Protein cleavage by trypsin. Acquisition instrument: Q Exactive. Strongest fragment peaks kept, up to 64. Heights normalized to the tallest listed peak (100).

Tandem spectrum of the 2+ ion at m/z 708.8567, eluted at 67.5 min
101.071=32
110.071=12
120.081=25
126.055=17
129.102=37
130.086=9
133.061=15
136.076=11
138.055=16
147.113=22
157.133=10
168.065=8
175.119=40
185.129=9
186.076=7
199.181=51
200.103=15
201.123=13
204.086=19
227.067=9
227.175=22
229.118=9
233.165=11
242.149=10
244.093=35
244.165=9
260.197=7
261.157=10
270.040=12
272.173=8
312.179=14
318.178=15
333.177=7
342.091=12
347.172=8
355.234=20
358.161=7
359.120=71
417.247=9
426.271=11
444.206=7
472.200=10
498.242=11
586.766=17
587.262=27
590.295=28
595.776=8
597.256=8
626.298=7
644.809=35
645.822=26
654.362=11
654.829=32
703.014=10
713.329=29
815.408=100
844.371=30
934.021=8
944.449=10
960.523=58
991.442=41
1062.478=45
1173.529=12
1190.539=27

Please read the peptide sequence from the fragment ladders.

For precursor m/z 708.8567 and charge 2+: neutral mass 1415.699 Da.

y series from the C-terminal end, starting value H2O + H+ (19.018):
y1 175.119: +156.101 = R
y2 312.179: +137.060 = H
y 498.242: +186.063 = perhaps W, or A + D, or E + G (order unknown)
y 626.298: +128.056 = Q
y 713.329: +87.031 = S
y 844.371: +131.042 = M
y 991.442: +147.071 = F
y 1062.478: +71.036 = A
y 1190.539: +128.061 = Q
From the end of the y ladder to the whole peptide (MH+): 226.17 = a gap consistent with L/I + L/I

Here is the b series, read from the N-terminus and starting from a proton (1.007):
b2 227.175: +226.168 = a gap consistent with L/I + L/I
b3 355.234: +128.059 = Q
b4 426.271: +71.037 = A

Putting the steps together: {226.168}QAFMSQ{186.063}HR. This is not a full sequence.

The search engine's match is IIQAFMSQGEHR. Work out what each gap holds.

II weighs 226.168, for the gap of 226.168.
GE weighs 186.064, for the gap of 186.063.
Total: 1415.698 Da calculated, 1415.699 Da from the precursor.

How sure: 99%
Ions assigned: 101.07 [imm Q], 110.07 [imm H], 120.08 [imm F], 175.12 [y1], 199.18 [a2], 227.18 [b2], 312.18 [y2], 347.17 [internal QAF], 355.23 [b3], 426.27 [b4], 498.24 [y4], 586.77 [y10-H2O^2], 587.26 [y10-NH3^2], 595.78 [y10^2], 626.30 [y5], 713.33 [y6], 844.37 [y7], 991.44 [y8], 1062.48 [y9], 1190.54 [y10]
Probably co-isolated: DQDLEPGAPSMGAK/2 at m/z 708.33, with 147.11 [y1], 244.09 [b2], 359.12 [b3], 472.20 [b4], 590.30 [y6], 815.41 [y9], 944.45 [y10]